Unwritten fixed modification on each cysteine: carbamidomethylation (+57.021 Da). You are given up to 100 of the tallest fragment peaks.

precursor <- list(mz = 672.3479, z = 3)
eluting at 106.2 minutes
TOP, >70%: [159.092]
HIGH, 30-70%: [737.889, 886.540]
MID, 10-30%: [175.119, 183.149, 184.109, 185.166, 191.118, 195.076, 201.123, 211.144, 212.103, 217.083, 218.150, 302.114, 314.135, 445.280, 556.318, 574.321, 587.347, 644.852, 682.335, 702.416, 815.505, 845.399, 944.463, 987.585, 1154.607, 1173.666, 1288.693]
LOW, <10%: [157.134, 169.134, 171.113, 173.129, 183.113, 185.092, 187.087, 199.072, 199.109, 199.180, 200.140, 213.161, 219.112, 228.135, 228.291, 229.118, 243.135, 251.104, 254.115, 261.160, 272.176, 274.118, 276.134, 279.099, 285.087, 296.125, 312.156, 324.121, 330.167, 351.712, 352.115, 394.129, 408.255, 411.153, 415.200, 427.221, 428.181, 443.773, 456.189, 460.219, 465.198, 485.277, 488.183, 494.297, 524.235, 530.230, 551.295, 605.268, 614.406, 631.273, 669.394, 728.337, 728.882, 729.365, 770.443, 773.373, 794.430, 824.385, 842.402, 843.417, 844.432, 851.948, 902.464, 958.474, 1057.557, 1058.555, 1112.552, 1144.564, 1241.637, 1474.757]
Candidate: NPTDLWDWTALKENIAK
Match confidence: 99%
Alternative assignments: none
Mods: none
Precursor mass error: +2.9 ppm
Matched intensity: 61%
Bonds covered: 13 of 16
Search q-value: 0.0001
Order not fixed by the main ion series: N1-P2, N14-I15, A16-K17
Ions assigned:
y2	218.150
y4	445.280
y5	574.321
y6	702.416
y6^2	351.712
y7	815.505
y7^2	408.255
y8	886.540
y8^2	443.773
y9	987.585
y9^2	494.297
y10	1173.666
y11	1288.693
y11^2	644.852
y12^2	737.889
y13^2	794.430
y14^2	851.948
y15^2	902.464
b2	212.103
b4	428.181
y2-18	200.140
y2-17	201.123
y12-18^2	728.882
b2-17	195.076
b3-17	296.125
b4-17	411.153
b5-17	524.235
a2	184.109
internal PT-28	171.113
internal TD-18	199.072
internal PT	199.109
internal TD	217.083
internal NI	228.135
internal DL	229.118
internal WD-28	274.118
internal WD	302.114
internal TDL-18	312.156
internal PTD	314.135
internal TDL	330.167
internal DLW	415.200
internal PTDL	427.221
internal LKEN	485.277
internal DLWD	530.230
immonium W	159.092

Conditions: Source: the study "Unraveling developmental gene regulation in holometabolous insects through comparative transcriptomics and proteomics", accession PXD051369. The material is from Bombyx mori. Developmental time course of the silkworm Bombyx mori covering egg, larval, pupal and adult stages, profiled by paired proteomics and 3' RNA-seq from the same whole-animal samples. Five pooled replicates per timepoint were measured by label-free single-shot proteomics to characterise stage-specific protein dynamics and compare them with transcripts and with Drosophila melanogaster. Conditions of this sample: material: whole animal; time: egg, freshly laid (white); stage: egg. Proteolytic enzyme: trypsin. Measured on Orbitrap Exploris 480 (HCD).